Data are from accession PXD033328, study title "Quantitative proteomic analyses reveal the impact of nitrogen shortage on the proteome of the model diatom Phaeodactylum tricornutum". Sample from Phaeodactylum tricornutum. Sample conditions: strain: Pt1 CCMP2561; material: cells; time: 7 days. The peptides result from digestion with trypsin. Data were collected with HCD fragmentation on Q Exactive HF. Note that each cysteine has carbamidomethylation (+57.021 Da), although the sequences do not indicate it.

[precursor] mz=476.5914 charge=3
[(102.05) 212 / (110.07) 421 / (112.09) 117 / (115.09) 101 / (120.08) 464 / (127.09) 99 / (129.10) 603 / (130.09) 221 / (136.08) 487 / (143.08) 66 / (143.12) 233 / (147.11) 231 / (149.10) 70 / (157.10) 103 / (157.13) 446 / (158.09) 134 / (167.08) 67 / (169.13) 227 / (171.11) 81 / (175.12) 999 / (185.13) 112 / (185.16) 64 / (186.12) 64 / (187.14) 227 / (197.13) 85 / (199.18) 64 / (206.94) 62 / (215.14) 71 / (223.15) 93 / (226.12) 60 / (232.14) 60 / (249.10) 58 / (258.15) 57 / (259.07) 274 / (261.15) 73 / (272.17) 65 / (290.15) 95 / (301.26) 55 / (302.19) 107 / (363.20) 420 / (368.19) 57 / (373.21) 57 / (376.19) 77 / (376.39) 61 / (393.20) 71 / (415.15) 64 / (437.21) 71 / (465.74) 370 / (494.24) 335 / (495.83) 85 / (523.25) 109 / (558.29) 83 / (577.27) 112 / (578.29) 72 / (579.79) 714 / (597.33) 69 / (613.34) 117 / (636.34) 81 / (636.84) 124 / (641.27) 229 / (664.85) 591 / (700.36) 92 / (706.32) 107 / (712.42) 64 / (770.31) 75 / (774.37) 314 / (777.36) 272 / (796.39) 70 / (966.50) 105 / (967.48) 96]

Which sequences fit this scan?
VGIIDRPQADSTR, high

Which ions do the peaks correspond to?
112.09 → Imm-R-NH3
129.10 → a2
157.10 → b2
158.09 → y1-NH3
175.12 → y1
363.20 → y3
465.74 → y8^2+
523.25 → y9^2+
579.79 → y10^2+
636.34 → y11^2+
636.84 → y11^2+ isotope
664.85 → y12^2+
774.37 → y7

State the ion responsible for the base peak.
For m/z 175.12, the assignment is y1: the last residue (R), charge 1+.

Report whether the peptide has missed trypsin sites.
No site was missed.

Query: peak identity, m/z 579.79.
The signal at m/z 579.79 corresponds to y10^2+, namely the last 10 residues (IDRPQADSTR), charge 2+.

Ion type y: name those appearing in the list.
y1, y3, y7, y8, y9, y10, y11 and y12.